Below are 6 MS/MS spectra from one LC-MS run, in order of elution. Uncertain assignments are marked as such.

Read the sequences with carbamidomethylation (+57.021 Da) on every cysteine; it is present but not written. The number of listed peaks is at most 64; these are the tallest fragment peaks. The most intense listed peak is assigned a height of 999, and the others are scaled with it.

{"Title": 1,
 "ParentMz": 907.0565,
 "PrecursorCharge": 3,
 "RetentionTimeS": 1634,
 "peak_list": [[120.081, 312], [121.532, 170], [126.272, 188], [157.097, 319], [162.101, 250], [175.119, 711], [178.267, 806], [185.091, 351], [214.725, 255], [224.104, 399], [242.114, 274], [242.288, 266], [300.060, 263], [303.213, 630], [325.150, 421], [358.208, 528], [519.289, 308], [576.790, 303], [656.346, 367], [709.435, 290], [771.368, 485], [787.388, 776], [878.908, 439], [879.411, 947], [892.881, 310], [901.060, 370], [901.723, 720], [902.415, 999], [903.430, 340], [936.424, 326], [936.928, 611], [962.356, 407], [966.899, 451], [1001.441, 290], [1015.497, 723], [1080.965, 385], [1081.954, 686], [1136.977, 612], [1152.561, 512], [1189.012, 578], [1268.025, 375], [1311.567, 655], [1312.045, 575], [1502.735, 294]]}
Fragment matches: y1 = 175.12 | y2 = 303.21 | y4 = 519.29 | y5 = 656.35 | y6 = 787.39 | y7 = 902.42 | y8 = 1015.50 | y9 = 1152.56 | y9++ = 576.79 | y13++ = 771.37 | y16++ = 878.91 | y17++ = 936.42 | y19++ = 1080.97 | b2 = 185.09 | b3 = 242.11 | b9 = 962.36 | b3-H2O = 224.10 | b4-H2O = 325.15 | a2 = 157.10 | precursor-NH3+++ = 901.06 | imm(F) = 120.08 | y16++ iso1 = 879.41 | y17++ iso1 = 936.93
Suggested sequence: PSGTSQCEDGSAGGFQHLDMHSEKR isolated at M+1 80% or PSGTSQ[+0.9840]CEDGSAGGFQHLDMHSEKR 10%
Taxon: Mus musculus

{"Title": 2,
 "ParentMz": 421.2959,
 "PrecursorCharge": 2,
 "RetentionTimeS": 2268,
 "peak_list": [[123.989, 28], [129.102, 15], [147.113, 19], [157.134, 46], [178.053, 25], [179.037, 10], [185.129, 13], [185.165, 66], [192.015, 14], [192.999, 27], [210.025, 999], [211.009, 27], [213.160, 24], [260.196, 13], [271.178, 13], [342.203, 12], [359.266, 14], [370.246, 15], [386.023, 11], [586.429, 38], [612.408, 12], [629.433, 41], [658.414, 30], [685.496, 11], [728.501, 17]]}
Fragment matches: y1 = 147.11 | y2 = 260.20 | y3 = 359.27 | y5 = 629.43 | y6 = 728.50 | b2 = 213.16 | y1-H2O = 129.10 | y5-NH3 = 612.41 | a2 = 185.17
Suggested sequence: IVVK[+43.0058]VLK 40%

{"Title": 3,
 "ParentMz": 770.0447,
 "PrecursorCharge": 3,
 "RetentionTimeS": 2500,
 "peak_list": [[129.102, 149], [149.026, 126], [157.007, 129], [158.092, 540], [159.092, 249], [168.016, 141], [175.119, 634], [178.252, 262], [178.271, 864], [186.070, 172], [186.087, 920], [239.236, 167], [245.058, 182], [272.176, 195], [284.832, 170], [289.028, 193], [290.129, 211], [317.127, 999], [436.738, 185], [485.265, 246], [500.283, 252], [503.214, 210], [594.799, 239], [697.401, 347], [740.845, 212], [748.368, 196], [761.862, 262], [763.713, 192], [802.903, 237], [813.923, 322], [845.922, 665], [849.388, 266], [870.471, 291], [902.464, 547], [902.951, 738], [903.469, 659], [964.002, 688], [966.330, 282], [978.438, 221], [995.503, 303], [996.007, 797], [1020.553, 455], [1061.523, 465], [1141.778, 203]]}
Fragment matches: y1 = 175.12 | y4 = 500.28 | y7++ = 436.74 | y14++ = 845.92 | y15++ = 902.46 | y16++ = 995.50 | b2 = 186.09 | b3 = 317.13 | b4 = 503.21 | y14-CH4SO++ = 813.92 | y15-CH4SO++ = 870.47 | a2 = 158.09 | precursor-NH3+++ = 763.71 | imm(W) = 159.09 | y16++ iso1 = 996.01
Suggested sequence: NAMWLSTIHHDQPM[+15.9949]KPLDR isolated at M+2 90%
Mods: oxidation on M14 | Calculated monoisotopic mass: 2305.1096 Da | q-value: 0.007

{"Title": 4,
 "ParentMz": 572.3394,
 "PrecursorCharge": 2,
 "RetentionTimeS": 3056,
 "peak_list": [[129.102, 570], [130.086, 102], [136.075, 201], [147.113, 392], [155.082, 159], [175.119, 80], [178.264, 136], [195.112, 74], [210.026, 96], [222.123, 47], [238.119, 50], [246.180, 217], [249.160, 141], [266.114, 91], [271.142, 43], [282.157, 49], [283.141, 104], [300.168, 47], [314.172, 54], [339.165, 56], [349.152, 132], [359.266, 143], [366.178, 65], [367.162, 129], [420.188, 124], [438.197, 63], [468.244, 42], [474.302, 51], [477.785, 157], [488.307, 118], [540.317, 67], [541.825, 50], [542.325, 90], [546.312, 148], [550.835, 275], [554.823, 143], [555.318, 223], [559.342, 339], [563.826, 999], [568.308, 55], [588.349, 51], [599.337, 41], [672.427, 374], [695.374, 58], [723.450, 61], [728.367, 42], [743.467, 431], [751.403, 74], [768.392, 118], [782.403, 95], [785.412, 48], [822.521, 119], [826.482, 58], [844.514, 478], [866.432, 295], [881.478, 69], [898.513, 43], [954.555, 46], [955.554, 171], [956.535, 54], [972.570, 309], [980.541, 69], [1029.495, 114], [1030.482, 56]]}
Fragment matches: y1 = 147.11 | y2 = 246.18 | y3 = 359.27 | y4 = 488.31 | y5 = 559.34 | y6 = 672.43 | y7 = 743.47 | y8 = 844.51 | y9 = 972.57 | b2 = 300.17 | b7 = 785.41 | b8 = 898.51 | y1-H2O = 129.10 | y1-NH3 = 130.09 | y5-NH3 = 542.33 | y9-H2O = 954.56 | y9-NH3 = 955.55 | y9-H2O++ = 477.79 | b2-H2O = 282.16 | b2-NH3 = 283.14 | b5-NH3 = 568.31 | b7-NH3 = 768.39 | b8-NH3 = 881.48 | b9-NH3 = 980.54 | precursor-NH3++ = 563.83 | int(LAE) = 314.17
Suggested sequence: [+43.0058]-KQTALAELVK 90%
Mods: carbamylation on the N-terminus | Calculated monoisotopic mass: 1142.6659 Da | Precursor mass error: -1.5 ppm | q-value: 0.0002 | Taxon: Mus musculus

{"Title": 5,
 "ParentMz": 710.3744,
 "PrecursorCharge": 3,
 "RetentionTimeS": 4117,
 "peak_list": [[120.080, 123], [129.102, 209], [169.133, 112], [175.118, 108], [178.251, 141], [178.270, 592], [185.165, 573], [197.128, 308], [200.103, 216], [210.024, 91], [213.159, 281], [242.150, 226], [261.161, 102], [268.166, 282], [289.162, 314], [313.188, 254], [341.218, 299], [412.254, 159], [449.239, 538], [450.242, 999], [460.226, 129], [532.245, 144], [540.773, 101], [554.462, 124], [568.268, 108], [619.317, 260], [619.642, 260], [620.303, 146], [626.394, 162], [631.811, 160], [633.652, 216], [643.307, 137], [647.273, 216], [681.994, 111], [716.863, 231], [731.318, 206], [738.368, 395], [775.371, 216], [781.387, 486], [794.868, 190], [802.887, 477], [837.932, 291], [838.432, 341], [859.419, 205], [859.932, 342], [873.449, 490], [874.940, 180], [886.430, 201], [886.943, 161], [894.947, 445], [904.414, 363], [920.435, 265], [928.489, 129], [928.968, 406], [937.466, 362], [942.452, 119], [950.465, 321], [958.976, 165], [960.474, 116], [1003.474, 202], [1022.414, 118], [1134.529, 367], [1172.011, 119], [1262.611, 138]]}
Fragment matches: nothing assigned
Suggested sequence: unassigned

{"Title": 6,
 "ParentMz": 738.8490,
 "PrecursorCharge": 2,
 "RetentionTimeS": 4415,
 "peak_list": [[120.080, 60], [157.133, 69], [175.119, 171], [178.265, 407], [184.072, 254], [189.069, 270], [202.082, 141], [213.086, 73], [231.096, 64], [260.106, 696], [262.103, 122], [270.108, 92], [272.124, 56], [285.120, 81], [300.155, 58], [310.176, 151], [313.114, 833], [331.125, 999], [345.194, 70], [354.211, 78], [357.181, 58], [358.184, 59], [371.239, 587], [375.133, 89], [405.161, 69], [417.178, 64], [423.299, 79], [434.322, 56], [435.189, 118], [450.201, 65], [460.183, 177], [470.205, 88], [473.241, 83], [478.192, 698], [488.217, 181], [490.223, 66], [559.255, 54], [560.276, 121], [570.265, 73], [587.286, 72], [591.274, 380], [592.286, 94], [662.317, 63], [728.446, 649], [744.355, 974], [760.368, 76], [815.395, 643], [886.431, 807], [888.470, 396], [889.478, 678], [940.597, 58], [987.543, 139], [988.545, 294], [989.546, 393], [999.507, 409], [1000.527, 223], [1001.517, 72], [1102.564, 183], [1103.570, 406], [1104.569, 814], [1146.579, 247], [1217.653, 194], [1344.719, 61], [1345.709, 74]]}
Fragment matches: y2 = 310.18 | y3 = 473.24 | y4 = 560.28 | y6 = 744.36 | y7 = 815.40 | y8 = 886.43 | y9 = 999.51 | y10 = 1146.58 | b2 = 202.08 | b3 = 331.13 | b4 = 478.19 | b5 = 591.27 | b6 = 662.32 | b2-H2O = 184.07 | b3-H2O = 313.11 | b4-H2O = 460.18 | a4 = 450.20 | int(TE-H2O) = 213.09 | int(TE) = 231.10 | int(PSS) = 272.12 | int(PSSY) = 435.19 | imm(F) = 120.08
Suggested sequence: [+43.0058]-GTEFLAAPSSYYK 85%
Mods: carbamylation on the N-terminus | Calculated monoisotopic mass: 1475.6933 Da | Precursor mass error: -6.6 ppm | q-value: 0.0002 | Taxon: Mus musculus

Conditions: Sampled organism(s): Mus musculus. Conditions of this sample: material: liver; time: adult; extract: 80S ribosome (monosome) proteins. The digestion used trypsin. Precursors were fragmented using HCD; instrument: Orbitrap Fusion Lumos.